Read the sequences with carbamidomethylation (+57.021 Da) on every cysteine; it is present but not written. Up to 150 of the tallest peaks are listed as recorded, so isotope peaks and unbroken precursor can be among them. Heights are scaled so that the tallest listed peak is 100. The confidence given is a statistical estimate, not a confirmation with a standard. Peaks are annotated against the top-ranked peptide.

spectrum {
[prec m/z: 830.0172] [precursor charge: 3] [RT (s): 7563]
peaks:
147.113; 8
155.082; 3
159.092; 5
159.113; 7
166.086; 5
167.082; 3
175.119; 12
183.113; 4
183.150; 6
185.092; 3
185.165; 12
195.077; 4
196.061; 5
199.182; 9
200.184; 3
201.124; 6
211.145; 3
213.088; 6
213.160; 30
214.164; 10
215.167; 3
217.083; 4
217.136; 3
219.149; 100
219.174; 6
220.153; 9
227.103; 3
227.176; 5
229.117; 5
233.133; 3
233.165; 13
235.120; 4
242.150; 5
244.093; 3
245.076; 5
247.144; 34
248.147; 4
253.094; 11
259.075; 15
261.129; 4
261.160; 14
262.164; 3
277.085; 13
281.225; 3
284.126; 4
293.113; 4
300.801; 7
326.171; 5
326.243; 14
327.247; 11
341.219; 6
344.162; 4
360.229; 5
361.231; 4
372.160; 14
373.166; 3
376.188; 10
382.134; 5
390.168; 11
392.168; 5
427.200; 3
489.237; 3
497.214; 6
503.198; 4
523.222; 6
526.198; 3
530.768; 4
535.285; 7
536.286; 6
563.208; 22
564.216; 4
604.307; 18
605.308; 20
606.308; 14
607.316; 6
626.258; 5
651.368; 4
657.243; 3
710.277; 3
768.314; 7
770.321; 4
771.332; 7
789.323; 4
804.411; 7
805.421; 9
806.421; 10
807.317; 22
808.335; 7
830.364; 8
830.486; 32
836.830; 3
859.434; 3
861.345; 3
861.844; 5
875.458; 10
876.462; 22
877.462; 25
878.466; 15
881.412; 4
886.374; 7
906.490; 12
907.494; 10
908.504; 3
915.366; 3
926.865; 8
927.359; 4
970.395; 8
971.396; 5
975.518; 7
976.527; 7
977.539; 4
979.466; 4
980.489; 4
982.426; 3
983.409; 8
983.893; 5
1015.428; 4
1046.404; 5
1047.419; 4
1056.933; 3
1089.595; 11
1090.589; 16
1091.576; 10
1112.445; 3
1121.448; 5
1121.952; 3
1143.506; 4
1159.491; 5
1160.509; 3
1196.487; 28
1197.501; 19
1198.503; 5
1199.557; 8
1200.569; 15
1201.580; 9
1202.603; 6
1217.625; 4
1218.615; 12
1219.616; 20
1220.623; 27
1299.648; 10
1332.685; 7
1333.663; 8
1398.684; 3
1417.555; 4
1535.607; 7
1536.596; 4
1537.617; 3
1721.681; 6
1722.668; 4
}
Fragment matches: 563.208 is y4; 710.277 is y5 +F; 970.395 is y7 +YP; 1196.487 is y9 +PE; 1535.607 is y12 +SDH; 768.314 is y12(2+); 1721.681 is y13 +W; 861.345 is y13(2+); 926.865 is y14(2+) +M; 983.409 is y15(2+) +L; 1056.933 is y16(2+) +M[Oxidation]; 1121.448 is y17(2+) +E; 247.144 is b2 +FV; 376.188 is b3 +E; 523.222 is b4 +M[Oxidation]; 293.113 is y2-H2O; 789.323 is y6-H2O; 1112.445 is y17-H2O(2+); 219.149 is a2; 372.160 is internal-EM[Oxidation]L-H2O; 382.134 is internal-HDE; 390.168 is internal-EM[Oxidation]L; 392.168 is internal-M[Oxidation]LM; 489.237 is internal-VEM[Oxidation]L; 497.214 is internal-PFHD; 626.258 is internal-PFHDE; 159.092 is W immonium; 220.153 is a2 isotope; 248.147 is b2 isotope; 373.166 is internal-EM[Oxidation]L-H2O isotope; 564.216 is y4 isotope; 861.844 is y13(2+) isotope; 927.359 is y14(2+) isotope; 971.396 is y7 isotope; 1121.952 is y17(2+) isotope
First choice: FVEM[Oxidation]LMWSDHPEYPFHDEY (high)
Modifications: oxidation on M4
Monoisotopic mass: 2487.0188 Da
Mass error: +4.4 ppm
Matched intensity: 29%
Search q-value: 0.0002
Measured neutral mass: 2487.030 Da

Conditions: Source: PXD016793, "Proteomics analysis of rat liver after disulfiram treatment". Sample source (organism): Rattus norvegicus. The study asks how long-term dietary disulfiram changes the liver proteome in relation to its anti-obesity effects. Male Sprague-Dawley rats were fed standard diet alone or supplemented with a low or high dose of disulfiram for 12 weeks (8 per group). Livers were analysed by label-free proteomics. Recorded for this sample: strain: Sprague-Dawley; material: liver; treatment: none (standard diet alone); dose: 0 mg/kg body weight; medium: standard diet; time: 12 weeks. The protein sample was treated with trypsin for digestion. Instrument and fragmentation method: Q Exactive, HCD.